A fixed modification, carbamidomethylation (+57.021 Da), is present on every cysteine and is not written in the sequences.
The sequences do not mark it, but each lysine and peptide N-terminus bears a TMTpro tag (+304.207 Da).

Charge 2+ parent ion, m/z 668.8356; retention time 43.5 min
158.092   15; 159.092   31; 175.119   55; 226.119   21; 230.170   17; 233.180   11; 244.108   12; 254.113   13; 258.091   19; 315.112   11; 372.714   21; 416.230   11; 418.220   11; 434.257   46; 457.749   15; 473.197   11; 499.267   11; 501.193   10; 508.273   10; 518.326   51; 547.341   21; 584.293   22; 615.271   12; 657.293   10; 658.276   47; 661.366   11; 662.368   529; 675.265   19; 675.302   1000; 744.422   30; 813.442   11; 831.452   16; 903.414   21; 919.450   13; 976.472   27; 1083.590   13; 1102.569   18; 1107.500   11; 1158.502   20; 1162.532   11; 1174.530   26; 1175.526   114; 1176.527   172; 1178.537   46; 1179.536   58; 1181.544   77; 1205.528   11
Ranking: {"EIDPCGWR": "99%"}
PTMs: only the fixed ones
Molecular formula: C52[13C]7H90N14[15N]2O17S
Calculated monoisotopic mass: 1335.6566 Da
Precursor error: +0.0 ppm
Matched intensity: 67%
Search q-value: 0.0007
Protein: Striatin-interacting proteins 2 (Strip2, Q8C9H6)
Position in protein: 228-235
Species: Mus musculus
Precursor neutral mass: 1335.657 Da
Ion assignments: y5 (675.302); b3 (662.368); y1 (175.119); y5-NH3 (658.276); b1 (434.257); Imm-W (159.092); b6 (976.472); y7 (903.414); b2 (547.341); internal PC (258.091); y1-NH3 (158.092); b5 (919.450); internal GW (244.108); internal PCG (315.112); y3 (418.220); internal PCGW (501.193)

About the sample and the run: The sample comes from Mus musculus. The protease here was trypsin. Fragmentation: HCD.